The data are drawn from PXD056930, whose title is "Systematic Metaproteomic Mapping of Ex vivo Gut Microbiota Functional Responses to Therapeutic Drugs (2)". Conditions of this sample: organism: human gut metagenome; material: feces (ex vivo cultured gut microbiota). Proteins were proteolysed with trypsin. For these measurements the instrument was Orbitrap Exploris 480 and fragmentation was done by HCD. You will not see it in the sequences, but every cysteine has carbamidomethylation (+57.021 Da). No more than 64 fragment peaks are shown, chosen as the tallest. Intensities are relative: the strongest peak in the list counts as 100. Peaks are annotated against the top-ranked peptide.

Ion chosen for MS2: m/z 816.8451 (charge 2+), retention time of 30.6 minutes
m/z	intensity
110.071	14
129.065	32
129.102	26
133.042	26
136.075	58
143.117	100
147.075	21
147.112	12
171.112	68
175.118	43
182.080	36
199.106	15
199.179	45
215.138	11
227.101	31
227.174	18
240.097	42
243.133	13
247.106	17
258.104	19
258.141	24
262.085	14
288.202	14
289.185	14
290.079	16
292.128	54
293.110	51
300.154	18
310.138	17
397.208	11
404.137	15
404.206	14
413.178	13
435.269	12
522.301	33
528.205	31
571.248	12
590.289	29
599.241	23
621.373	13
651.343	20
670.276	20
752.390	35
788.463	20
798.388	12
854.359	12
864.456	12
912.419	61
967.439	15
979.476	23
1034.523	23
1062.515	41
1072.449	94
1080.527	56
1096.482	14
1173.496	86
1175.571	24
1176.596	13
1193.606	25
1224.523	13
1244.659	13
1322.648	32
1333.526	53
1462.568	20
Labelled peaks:
y1+ +R	175.12
y2+ +I	288.20
y3+ +F	435.27
y4+ +S	522.30
y5+ +E	651.34
y6+ +T	752.39
y7+ +C	912.42
y8+ +C	1072.45
y9+ +T	1173.50
y10+ +C	1333.53
y11+ +E	1462.57
b2+ +GL	171.11
b3+ +E	300.15
a2+	143.12
immonium C(cam)	133.04
Shortlist: {"GLECTCCTESFIR": 0.99}
Modifications: only the fixed ones | Chemical formula: C65H105N19O24S3 | Share of listed intensity explained: 38% | Peptide ends: one end was not made by the enzyme